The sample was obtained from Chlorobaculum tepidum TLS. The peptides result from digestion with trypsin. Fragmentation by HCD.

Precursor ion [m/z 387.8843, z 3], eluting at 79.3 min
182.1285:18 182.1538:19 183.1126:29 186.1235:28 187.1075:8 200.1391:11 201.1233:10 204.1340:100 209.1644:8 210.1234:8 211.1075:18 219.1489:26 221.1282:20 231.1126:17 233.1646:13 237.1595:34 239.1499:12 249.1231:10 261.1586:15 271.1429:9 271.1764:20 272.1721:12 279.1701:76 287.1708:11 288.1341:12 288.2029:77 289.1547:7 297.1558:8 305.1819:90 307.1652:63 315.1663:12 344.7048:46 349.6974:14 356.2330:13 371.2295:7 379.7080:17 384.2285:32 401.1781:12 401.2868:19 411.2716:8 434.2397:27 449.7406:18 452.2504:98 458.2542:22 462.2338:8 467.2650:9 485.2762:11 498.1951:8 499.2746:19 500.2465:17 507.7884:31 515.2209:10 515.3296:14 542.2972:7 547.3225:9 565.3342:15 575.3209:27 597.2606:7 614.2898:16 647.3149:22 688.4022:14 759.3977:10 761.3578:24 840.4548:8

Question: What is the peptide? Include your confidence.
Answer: FVREDNILR (firm, 99%)

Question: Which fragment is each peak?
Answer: {"a2": 219.1489, "y2-NH3": 271.1764, "y2": 288.2029, "y5-NH3 2+": 307.1652, "int(RED)": 401.1781, "y3": 401.2868, "y7-NH3 2+": 449.7406, "y7 2+": 458.2542, "y8-NH3 2+": 499.2746, "int(VRED)": 500.2465, "y8 2+": 507.7884, "int(REDN)": 515.2209, "y4": 515.3296, "b5": 647.3149, "y6": 759.3977, "b6": 761.3578}

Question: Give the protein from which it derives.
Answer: arsenite-transporting ATPase (CT0348, Q8KFH8), residues 395 to 403.

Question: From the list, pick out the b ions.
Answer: b5 and b6.

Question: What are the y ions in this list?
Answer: y2, y3, y4, y6, y7 and y8.